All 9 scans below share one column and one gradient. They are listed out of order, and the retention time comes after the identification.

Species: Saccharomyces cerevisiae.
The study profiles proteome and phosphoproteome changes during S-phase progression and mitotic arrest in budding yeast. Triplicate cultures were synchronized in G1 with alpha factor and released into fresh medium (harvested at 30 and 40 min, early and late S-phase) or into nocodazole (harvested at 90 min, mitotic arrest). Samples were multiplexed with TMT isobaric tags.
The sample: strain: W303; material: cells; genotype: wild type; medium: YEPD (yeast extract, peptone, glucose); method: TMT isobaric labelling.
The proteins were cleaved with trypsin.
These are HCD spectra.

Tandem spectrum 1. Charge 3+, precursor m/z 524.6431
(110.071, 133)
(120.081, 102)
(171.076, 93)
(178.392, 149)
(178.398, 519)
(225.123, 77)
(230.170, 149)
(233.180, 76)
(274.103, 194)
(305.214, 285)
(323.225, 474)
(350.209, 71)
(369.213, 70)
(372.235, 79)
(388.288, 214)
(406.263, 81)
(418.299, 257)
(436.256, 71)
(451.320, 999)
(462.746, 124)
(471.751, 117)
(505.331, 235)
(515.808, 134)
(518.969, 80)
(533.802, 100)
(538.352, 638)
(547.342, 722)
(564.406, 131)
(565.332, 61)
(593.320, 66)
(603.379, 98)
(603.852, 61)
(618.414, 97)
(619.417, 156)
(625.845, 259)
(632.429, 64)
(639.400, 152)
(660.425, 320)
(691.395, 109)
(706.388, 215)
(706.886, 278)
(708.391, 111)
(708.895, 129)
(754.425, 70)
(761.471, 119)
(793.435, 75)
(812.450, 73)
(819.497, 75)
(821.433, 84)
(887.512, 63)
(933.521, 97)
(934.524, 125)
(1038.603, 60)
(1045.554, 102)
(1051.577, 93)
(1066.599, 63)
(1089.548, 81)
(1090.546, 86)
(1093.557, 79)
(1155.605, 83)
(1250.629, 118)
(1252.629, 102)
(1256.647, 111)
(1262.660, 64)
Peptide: [+304.2071]-LELTGDTSK[+304.2071]
Match probability: 0.99
Assignments: 451.320 = y1 +K[+304.2071] | 538.352 = y2 +S | 639.400 = y3 +T | 754.425 = y4 +D | 418.299 = b1 +[+304.2071]-L | 547.342 = b2 +E | 660.425 = b3 +L | 761.471 = b4 +T | 933.521 = b6 +GD | 793.435 = y5-H2O | 632.429 = a3 | 518.969 = precursor-NH3^3+ | 274.103 = internal TGD | 305.214 = cleaved tag
tR = 23.4 min

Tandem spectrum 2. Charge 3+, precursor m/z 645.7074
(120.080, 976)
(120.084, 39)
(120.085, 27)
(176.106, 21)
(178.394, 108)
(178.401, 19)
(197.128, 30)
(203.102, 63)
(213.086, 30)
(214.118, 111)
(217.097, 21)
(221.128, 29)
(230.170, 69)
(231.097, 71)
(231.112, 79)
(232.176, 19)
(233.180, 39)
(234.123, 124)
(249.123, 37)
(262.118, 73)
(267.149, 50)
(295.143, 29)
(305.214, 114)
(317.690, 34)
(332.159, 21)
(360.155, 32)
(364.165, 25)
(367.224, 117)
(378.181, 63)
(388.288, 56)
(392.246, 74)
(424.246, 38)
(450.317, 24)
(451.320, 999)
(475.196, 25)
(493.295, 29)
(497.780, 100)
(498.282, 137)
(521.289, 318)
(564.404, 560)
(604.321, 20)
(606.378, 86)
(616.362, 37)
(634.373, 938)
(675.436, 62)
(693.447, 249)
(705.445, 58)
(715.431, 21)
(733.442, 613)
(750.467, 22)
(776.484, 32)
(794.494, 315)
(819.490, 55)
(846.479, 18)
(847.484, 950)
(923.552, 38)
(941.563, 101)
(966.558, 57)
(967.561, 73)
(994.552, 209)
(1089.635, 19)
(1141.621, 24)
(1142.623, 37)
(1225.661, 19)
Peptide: [+304.2071]-SELVNFFTELK[+304.2071]
Match probability: 0.99
Assignments: 451.320 = y1 +K[+304.2071] | 564.404 = y2 +L | 693.447 = y3 +E | 794.494 = y4 +T | 941.563 = y5 +F | 392.246 = b1 +[+304.2071]-S | 521.289 = b2 +E | 634.373 = b3 +L | 733.442 = b4 +V | 847.484 = b5 +N | 994.552 = b6 +F | 1141.621 = b7 +F | 675.436 = y3-H2O | 776.484 = y4-H2O | 923.552 = y5-H2O | 616.362 = b3-H2O | 715.431 = b4-H2O | 493.295 = a2 | 606.378 = a3 | 705.445 = a4 | 819.490 = a5 | 966.558 = a6 | 203.102 = internal TE-CO | 213.086 = internal TE-H2O | 214.118 = internal VN | 221.128 = internal FT-CO | 231.097 = internal TE | 231.112 = internal FT-H2O | 234.123 = internal NF-CO | 249.123 = internal FT | 262.118 = internal NF | 267.149 = internal FF-CO | 295.143 = internal FF | 120.080 = immonium F | 305.214 = cleaved tag
tR = 82.3 min

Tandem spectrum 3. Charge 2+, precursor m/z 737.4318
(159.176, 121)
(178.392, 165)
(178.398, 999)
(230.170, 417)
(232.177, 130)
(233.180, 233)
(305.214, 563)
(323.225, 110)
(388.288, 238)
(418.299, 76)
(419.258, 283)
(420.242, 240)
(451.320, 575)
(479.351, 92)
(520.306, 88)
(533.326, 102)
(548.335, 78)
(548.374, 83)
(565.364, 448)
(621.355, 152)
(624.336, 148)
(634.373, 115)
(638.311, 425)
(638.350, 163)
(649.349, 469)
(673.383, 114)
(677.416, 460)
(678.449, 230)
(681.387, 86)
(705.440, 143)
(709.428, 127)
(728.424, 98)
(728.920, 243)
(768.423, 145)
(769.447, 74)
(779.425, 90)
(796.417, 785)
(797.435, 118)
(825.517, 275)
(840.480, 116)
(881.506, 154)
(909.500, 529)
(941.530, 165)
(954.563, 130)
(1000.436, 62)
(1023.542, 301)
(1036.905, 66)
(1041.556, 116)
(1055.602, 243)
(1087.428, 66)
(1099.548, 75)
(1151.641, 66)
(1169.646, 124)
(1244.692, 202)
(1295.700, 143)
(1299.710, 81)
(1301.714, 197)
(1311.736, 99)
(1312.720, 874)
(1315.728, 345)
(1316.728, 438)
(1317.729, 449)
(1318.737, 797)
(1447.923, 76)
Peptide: [+304.2071]-NTEFINK[+304.2071]
Match probability: 0.99
Assignments: 451.320 = y1 +K[+304.2071] | 565.364 = y2 +N | 678.449 = y3 +I | 825.517 = y4 +F | 954.563 = y5 +E | 1055.602 = y6 +T | 419.258 = b1 +[+304.2071]-N | 520.306 = b2 +T | 649.349 = b3 +E | 796.417 = b4 +F | 909.500 = b5 +I | 1023.542 = b6 +N | 548.335 = y2-NH3 | 621.355 = a3 | 768.423 = a4 | 881.506 = a5 | 728.424 = precursor-H2O^2+ | 728.920 = precursor-NH3^2+ | 305.214 = cleaved tag
tR = 17.1 min

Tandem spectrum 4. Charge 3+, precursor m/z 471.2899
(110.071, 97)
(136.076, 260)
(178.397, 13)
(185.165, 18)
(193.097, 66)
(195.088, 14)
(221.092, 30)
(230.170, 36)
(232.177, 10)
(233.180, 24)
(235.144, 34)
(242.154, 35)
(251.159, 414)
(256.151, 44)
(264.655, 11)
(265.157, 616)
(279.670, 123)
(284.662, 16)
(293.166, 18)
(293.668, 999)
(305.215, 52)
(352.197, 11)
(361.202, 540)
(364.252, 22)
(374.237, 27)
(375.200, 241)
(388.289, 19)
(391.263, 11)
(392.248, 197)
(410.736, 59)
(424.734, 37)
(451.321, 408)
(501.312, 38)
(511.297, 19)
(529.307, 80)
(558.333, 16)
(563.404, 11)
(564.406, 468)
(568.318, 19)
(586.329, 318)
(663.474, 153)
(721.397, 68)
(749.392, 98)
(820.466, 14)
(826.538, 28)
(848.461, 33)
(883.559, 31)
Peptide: [+304.2071]-SHGYVLK[+304.2071]
Match probability: 0.99
Assignments: 451.321 = y1 +K[+304.2071] | 564.406 = y2 +L | 663.474 = y3 +V | 826.538 = y4 +Y | 883.559 = y5 +G | 392.248 = b1 +[+304.2071]-S | 529.307 = b2 +H | 265.157 = b2^2+ | 586.329 = b3 +G | 293.668 = b3^2+ | 749.392 = b4 +Y | 375.200 = b4^2+ | 848.461 = b5 +V | 424.734 = b5^2+ | 511.297 = b2-H2O | 256.151 = b2-H2O^2+ | 568.318 = b3-H2O | 284.662 = b3-H2O^2+ | 364.252 = a1 | 501.312 = a2 | 558.333 = a3 | 721.397 = a4 | 820.466 = a5 | 193.097 = internal GY-CO | 195.088 = internal HG | 221.092 = internal GY | 110.071 = immonium H | 136.076 = immonium Y | 305.215 = cleaved tag
tR = 11.8 min

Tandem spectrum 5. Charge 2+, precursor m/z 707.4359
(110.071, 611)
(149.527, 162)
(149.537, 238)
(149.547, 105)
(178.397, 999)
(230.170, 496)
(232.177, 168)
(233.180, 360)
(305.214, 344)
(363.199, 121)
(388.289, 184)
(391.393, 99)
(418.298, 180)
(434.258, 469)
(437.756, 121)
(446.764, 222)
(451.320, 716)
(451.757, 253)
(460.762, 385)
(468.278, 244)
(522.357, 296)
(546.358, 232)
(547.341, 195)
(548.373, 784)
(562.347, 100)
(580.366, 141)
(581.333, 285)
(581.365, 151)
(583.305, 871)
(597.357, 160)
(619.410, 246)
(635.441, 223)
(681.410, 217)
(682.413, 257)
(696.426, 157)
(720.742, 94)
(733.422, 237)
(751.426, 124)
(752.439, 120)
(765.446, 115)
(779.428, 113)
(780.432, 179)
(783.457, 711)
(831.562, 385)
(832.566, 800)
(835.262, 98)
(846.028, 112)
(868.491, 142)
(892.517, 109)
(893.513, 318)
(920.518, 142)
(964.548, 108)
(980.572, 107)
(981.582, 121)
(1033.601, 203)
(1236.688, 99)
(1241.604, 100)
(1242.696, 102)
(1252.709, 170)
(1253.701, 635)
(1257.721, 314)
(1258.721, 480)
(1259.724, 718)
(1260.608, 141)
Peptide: [+304.2071]-YDPVLAK[+304.2071]
Match probability: 0.95
Assignments: 451.320 = y1 +K[+304.2071] | 522.357 = y2 +A | 635.441 = y3 +L | 831.562 = y5 +PV | 468.278 = b1 +[+304.2071]-Y | 583.305 = b2 +D | 779.428 = b4 +PV | 892.517 = b5 +L | 305.214 = cleaved tag
tR = 24.9 min

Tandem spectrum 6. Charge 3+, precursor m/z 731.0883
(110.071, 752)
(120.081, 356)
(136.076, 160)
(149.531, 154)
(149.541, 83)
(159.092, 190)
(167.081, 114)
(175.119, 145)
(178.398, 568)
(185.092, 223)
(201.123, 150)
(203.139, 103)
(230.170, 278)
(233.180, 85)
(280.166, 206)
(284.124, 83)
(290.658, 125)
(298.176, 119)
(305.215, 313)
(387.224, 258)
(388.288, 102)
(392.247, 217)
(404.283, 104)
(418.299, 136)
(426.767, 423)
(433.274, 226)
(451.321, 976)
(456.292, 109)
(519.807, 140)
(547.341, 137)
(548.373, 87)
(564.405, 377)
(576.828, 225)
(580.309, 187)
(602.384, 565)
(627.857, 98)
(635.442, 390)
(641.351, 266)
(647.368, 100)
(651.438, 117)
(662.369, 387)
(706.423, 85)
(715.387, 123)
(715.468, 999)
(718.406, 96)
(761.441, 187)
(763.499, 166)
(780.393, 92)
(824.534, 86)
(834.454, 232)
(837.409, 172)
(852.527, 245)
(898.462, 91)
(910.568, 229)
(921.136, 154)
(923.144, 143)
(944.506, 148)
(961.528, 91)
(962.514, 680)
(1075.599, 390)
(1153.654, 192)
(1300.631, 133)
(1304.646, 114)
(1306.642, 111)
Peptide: [+304.2071]-SPILHWNEFQALK[+304.2071]
Match probability: 0.99
Assignments: 451.321 = y1 +K[+304.2071] | 564.405 = y2 +L | 635.442 = y3 +A | 763.499 = y4 +Q | 910.568 = y5 +F | 1153.654 = y7 +NE | 392.247 = b1 +[+304.2071]-S | 602.384 = b3 +PI | 715.468 = b4 +L | 852.527 = b5 +H | 426.767 = b5^2+ | 519.807 = b6^2+ +W | 576.828 = b7^2+ +N | 641.351 = b8^2+ +E | 824.534 = a5 | 647.368 = internal PILHW | 110.071 = immonium H | 120.081 = immonium F | 159.092 = immonium W | 305.215 = cleaved tag
tR = 58.2 min

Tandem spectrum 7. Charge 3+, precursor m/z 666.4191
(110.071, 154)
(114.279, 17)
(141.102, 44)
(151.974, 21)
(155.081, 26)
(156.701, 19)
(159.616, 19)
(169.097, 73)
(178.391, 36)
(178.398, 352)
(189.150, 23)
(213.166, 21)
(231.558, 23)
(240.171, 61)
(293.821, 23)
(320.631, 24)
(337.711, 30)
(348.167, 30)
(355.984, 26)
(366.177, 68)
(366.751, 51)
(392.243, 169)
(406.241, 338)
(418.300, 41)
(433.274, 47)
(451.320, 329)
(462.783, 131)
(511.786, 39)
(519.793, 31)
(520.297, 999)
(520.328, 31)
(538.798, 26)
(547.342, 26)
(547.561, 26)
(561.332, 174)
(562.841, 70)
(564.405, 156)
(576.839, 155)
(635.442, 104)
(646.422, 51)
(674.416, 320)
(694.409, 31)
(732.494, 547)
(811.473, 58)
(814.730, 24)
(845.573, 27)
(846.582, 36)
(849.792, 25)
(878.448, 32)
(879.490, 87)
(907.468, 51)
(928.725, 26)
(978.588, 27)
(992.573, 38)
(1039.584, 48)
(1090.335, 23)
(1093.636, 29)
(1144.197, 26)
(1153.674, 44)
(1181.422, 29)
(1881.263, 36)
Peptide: [+304.2071]-QQLHLDLLPAIK[+304.2071]
Match probability: 0.99
Assignments: 451.320 = y1 +K[+304.2071] | 564.405 = y2 +I | 635.442 = y3 +A | 732.494 = y4 +P | 366.751 = y4^2+ | 845.573 = y5 +L | 433.274 = b1 +[+304.2071]-Q | 561.332 = b2 +Q | 674.416 = b3 +L | 811.473 = b4 +H | 406.241 = b4^2+ | 462.783 = b5^2+ +L | 1039.584 = b6 +D | 520.297 = b6^2+ | 576.839 = b7^2+ +L | 511.786 = b6-NH3^2+ | 646.422 = a3 | 141.102 = internal PA-CO | 169.097 = internal PA | 366.177 = internal HLD | 110.071 = immonium H
tR = 60.3 min

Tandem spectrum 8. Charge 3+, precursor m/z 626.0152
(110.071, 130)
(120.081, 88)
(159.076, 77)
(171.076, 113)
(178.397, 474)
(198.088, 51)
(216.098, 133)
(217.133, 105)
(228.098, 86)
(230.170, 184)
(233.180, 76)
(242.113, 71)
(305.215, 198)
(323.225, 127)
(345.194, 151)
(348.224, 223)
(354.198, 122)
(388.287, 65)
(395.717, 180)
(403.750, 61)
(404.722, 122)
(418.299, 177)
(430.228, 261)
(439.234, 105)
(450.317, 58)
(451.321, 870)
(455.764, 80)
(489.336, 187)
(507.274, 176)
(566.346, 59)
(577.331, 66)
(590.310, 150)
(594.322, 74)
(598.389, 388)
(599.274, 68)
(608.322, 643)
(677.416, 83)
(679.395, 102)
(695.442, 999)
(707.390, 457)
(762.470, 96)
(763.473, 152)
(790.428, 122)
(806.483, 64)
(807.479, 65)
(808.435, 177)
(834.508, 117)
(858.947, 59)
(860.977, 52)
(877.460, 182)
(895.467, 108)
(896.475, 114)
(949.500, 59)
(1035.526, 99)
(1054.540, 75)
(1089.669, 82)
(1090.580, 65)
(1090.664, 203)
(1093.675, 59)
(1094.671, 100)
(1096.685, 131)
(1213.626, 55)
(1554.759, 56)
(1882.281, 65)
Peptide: [+304.2071]-SDTVTSASQPFK[+304.2071]
Match probability: 0.99
Assignments: 451.321 = y1 +K[+304.2071] | 598.389 = y2 +F | 695.442 = y3 +P | 348.224 = y3^2+ | 507.274 = b2 +[+304.2071]-SD | 608.322 = b3 +T | 707.390 = b4 +V | 808.435 = b5 +T | 895.467 = b6 +S | 590.310 = b3-H2O | 790.428 = b5-H2O | 877.460 = b6-H2O | 1035.526 = b8-H2O | 679.395 = a4 | 159.076 = internal SA | 198.088 = internal SQ-H2O | 216.098 = internal SQ | 120.081 = immonium F | 305.215 = cleaved tag | 896.475 = b6 M+1
tR = 18.1 min

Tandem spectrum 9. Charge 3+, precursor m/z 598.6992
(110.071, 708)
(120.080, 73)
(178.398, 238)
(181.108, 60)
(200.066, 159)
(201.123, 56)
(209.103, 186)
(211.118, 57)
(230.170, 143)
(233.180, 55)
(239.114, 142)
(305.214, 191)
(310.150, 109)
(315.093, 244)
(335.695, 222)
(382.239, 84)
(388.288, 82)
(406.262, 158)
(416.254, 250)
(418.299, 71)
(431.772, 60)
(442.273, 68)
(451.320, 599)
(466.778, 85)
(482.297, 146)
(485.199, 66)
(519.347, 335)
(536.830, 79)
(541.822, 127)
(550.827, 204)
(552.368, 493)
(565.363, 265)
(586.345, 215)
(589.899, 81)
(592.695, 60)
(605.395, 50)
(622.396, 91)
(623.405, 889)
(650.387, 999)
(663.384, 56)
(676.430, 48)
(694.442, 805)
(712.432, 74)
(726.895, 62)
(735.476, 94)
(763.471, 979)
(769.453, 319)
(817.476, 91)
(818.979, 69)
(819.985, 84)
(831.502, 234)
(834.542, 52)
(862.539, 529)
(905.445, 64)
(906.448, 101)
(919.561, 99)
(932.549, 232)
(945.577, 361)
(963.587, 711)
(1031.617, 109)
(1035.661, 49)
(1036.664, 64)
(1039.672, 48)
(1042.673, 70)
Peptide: [+304.2071]-TIMIVTHAATK[+304.2071]
Match probability: 0.99
Assignments: 451.320 = y1 +K[+304.2071] | 552.368 = y2 +T | 623.405 = y3 +A | 694.442 = y4 +A | 831.502 = y5 +H | 416.254 = y5^2+ | 932.549 = y6 +T | 466.778 = y6^2+ | 1031.617 = y7 +V | 382.239 = y8^3+ +I | 406.262 = b1 +[+304.2071]-T | 519.347 = b2 +I | 650.387 = b3 +M | 763.471 = b4 +I | 862.539 = b5 +V | 963.587 = b6 +T | 550.827 = b7^2+ +H | 586.345 = b8^2+ +A | 605.395 = y3-H2O | 676.430 = y4-H2O | 945.577 = b6-H2O | 541.822 = b7-H2O^2+ | 663.384 = b10-H2O^2+ | 622.396 = a3 | 735.476 = a4 | 834.542 = a5 | 592.695 = precursor-H2O^3+ | 181.108 = internal HA-CO | 201.123 = internal VT | 209.103 = internal HA | 211.118 = internal TH-CO | 239.114 = internal TH | 310.150 = internal THA | 110.071 = immonium H | 305.214 = cleaved tag
tR = 27.1 min